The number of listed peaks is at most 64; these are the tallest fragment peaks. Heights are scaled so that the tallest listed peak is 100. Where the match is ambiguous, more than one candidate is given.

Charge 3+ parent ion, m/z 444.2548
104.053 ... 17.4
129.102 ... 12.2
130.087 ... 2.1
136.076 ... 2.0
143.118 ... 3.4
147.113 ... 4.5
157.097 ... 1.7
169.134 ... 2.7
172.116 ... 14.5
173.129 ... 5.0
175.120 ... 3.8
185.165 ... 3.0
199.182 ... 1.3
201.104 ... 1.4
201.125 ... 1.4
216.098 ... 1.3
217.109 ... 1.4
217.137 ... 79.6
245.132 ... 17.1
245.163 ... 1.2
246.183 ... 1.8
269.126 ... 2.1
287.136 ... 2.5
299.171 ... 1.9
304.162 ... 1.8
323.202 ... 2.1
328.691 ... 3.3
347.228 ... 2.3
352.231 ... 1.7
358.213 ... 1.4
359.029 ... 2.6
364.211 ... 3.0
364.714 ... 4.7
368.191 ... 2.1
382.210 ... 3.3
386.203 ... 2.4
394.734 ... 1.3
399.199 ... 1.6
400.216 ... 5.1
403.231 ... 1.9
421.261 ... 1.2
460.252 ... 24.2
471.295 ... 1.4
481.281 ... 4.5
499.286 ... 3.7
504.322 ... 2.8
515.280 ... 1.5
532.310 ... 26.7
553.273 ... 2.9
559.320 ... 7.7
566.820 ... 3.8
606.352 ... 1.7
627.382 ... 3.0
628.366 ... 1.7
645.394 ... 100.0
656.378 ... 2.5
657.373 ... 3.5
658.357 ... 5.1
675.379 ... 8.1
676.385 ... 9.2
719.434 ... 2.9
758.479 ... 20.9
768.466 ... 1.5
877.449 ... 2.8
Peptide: KVYINGPVGVER
How sure: 0.99
Modifications: none
Error: +1.6 ppm
Share of listed intensity explained: 15%
Cleavages seen: 7 of 11
Source protein: Small ribosomal subunit protein eS19 (rps19e, Q6M0W2)
Organism: Methanococcus maripaludis
Observed mass: 1329.743 Da
Residues whose order the peaks leave open: K1-I4, N5-G6
Peak annotations:
136.076: Imm-Y
175.120: y1+
287.136: y2-NH3+
304.162: y2+
328.691: y6++
386.203: y3-NH3+
403.231: y3+
460.252: y4+
504.322: b4+
559.320: y5+
656.378: y6+
657.373: b6-H2O+
658.357: b6-NH3+
675.379: b6+

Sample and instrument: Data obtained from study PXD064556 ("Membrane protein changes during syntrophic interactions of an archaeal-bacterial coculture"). Species listed for the study: Nitratidesulfovibrio vulgaris str. Hildenborough and Methanococcus maripaludis S2. Recorded for this sample: treatment: monoculture; material: whole cells; medium: CCMA medium, anaerobic, 37 °C; time: stationary phase. Digestion of the proteins employed trypsin. How were the spectra acquired? On Orbitrap Exploris 480, using HCD.